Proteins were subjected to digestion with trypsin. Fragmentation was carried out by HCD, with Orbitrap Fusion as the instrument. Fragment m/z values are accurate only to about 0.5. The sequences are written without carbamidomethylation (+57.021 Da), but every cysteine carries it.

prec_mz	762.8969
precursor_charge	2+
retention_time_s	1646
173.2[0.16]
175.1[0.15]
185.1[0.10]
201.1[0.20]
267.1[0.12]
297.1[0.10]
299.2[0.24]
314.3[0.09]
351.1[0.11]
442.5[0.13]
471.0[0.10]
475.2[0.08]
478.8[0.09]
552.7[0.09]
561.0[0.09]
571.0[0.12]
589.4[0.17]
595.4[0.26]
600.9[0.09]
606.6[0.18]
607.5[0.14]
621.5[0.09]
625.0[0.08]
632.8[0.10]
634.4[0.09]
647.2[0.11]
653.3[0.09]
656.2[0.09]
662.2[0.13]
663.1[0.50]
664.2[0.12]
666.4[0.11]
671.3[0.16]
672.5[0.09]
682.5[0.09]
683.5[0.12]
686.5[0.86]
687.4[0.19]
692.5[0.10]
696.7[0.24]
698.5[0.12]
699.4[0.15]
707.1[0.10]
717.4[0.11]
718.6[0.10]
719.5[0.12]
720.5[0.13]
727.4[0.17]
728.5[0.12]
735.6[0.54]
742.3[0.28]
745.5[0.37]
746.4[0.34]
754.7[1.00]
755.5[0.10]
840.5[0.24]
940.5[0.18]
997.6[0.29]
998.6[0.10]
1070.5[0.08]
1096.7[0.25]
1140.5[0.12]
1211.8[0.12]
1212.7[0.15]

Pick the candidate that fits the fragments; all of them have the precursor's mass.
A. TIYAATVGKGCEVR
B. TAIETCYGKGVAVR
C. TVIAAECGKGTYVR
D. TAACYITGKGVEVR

The answer is C, TVIAAECGKGTYVR.

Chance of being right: 99%
Annotated peaks: 173.2 [a2] | 175.1 [y1] | 201.1 [b2] | 314.3 [b3] | 471.0 [y8++] | 571.0 [y10++] | 595.4 [y5] | 663.1 [y12++] | 727.4 [b7-H2O] | 745.5 [b7] | 940.5 [y8] | 1070.5 [b11-H2O] | 1140.5 [y10] | 1211.8 [y11]